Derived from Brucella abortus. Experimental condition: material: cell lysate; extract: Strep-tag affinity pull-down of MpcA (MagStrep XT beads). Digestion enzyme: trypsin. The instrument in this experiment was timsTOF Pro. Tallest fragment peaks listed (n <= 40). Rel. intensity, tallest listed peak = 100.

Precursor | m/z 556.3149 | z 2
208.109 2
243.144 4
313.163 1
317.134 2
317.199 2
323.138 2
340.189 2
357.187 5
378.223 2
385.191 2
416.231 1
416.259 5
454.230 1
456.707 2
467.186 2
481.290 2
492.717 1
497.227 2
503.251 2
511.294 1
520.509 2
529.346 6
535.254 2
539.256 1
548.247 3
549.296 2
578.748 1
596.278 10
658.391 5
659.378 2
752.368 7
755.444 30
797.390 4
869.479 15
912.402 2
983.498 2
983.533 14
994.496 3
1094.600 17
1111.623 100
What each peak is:
1111.62 → precursor
755.44 → y7
869.48 → y8
983.53 → y9
529.35 → y5
658.39 → y6
416.26 → y4
357.19 → b3
243.14 → b2
340.19 → int PEL
378.22 → y7++
317.20 → y3
454.23 → int NPEL
Candidate sequences:
1) KNNPELVAAR, 99%
PTMs: none; Calculated monoisotopic mass: 1110.6146 Da; Precursor error: +0.6 ppm; Intensity explained: 71%; Cleavages seen: 7 of 9; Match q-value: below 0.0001; Precursor neutral mass: 1110.615 Da; Order taken from the database: A8-R10